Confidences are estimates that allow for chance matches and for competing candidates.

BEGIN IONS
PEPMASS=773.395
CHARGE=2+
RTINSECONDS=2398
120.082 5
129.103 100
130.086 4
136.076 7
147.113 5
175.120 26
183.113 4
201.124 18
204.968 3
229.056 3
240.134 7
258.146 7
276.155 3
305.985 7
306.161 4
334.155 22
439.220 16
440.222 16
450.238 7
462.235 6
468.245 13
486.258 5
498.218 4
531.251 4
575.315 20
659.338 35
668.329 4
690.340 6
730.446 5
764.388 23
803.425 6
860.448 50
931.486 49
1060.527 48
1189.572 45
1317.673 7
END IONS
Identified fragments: y1 175.12, a2 201.12, int(KE-H2O) 240.13, int(KE) 258.15, y4 462.24, b4-H2O 468.25, b4 486.26, y5 575.32, y12++ 659.34, b6-H2O 668.33, y6 690.34, parent-H2O++ 764.39, y7 803.43, y8 860.45, y9 931.49, y10 1060.53, y11 1189.57, y12 1317.67
Candidates, best first:
1) EVKEEAGLDITADR [high, 90%]
Modified residues: none
Chemical formula: C64H108N18O26
Calculated mass: 1544.7682 Da
Explained intensity: 63%
Backbone bonds with an ion: 10 of 13
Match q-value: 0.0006
Protein match: Hydrolase, NUDIX family (CD630_04520, Q188P1)
Protein positions: 111-124
Species: Clostridioides difficile

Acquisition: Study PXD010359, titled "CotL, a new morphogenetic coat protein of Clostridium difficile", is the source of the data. The sample was prepared from Clostridioides difficile 630. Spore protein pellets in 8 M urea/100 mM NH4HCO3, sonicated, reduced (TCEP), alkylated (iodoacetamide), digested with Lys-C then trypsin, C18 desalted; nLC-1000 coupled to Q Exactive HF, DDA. The sample: strain: 630; material: spores; extract: total spore proteins, urea 8 M. Digested with trypsin. MS2 spectra: HCD, acquired on Q Exactive HF.